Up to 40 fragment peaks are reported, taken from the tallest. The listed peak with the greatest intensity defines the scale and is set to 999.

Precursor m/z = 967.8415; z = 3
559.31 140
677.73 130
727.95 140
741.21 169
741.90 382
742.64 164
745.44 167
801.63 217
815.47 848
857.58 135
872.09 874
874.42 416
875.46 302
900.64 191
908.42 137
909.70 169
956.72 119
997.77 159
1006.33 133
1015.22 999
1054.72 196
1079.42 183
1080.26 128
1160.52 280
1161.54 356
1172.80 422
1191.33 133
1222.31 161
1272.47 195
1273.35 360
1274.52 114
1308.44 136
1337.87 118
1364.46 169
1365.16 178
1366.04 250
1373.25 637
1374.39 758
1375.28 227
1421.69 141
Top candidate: (+229.16)-EYC(+57.02)ILSK(+229.16)EFIGNDEGEVTAIR
Probability: 0.99
Modified residues: a TMT 6/10/11-plex tag on the N-terminus, carbamidomethylation on C3 and a TMT 6/10/11-plex tag on K7; Error: +1.1 ppm; Explained intensity: 24%; Backbone bonds with an ion: 8 of 20; Source protein: Glutamate synthase [NADH] (GLT1, Q12680); Protein positions: 1993-2013; Observed mass: 2900.503 Da; Residues the ladder does not order: E1-L5, S6-E8, G11-D13, G15-E16, V17-I20
Fragment ions: 559.31: y5, 745.44: y7 +GE, 874.42: y8 +E, 1160.52: y11 +GND, 1273.35: y12 +I, 997.77: y16^2, 908.42: b5, 741.90: b8^2 +SK(+229.16)E, 1079.42: b14^2, 1364.46: b20^2, 1272.47: y20^2 or b18^2, 1274.52: y12+i

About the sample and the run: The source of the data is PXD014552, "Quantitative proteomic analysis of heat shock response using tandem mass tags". Material from Saccharomyces cerevisiae was analysed. Reduction (TCEP), alkylation (iodoacetamide), chloroform-methanol cleanup, trypsin digestion, Sep-Pak desalting, TMT 2-plex labelling, basic-pH C18 fractionation into super-fractions, nano-LC C18 on Orbitrap Fusion/Lumos with CID MS2 ion trap and SPS-HCD MS3 (multinotch). The sample: run type: fraction series; method: TMT 2-plex, multinotch SPS-MS3, Orbitrap Fusion; fraction: super-fraction 2. Expect fragment mass errors of up to 0.5 m/z.